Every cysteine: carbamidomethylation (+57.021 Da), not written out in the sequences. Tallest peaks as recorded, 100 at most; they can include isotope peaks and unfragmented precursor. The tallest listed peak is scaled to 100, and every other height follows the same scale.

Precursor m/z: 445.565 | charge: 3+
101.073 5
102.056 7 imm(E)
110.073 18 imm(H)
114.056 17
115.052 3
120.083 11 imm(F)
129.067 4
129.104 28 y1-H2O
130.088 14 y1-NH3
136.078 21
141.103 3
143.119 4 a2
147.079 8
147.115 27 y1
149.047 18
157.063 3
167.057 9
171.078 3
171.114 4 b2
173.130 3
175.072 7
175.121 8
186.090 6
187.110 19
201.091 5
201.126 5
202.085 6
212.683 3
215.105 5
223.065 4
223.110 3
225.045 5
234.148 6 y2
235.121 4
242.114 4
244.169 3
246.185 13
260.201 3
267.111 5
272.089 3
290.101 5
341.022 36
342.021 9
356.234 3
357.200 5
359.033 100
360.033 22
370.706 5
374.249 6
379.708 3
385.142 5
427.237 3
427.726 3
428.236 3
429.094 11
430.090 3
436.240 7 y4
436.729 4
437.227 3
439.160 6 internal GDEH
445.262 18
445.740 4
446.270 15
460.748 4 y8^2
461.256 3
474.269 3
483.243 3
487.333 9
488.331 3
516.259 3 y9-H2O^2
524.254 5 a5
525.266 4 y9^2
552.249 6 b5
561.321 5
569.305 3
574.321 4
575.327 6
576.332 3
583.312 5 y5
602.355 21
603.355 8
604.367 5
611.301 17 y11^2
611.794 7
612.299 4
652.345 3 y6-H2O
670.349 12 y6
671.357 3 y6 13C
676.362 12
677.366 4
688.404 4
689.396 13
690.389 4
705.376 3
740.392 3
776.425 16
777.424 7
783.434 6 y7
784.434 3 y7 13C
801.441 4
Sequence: IGDEHISFTTSK
P(correct): 0.99
Next best: -
Molecular formula: C58H91N15O21
Monoisotopic mass: 1333.6514 Da
Cleavages seen: 10 of 11
Residues the ladder does not order: none

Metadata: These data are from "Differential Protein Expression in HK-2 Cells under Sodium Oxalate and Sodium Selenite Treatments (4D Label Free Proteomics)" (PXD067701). Sampled organism(s): Homo sapiens. Peptides were generated by digestion with trypsin. Fragmentation was carried out by HCD, with Q Exactive as the instrument.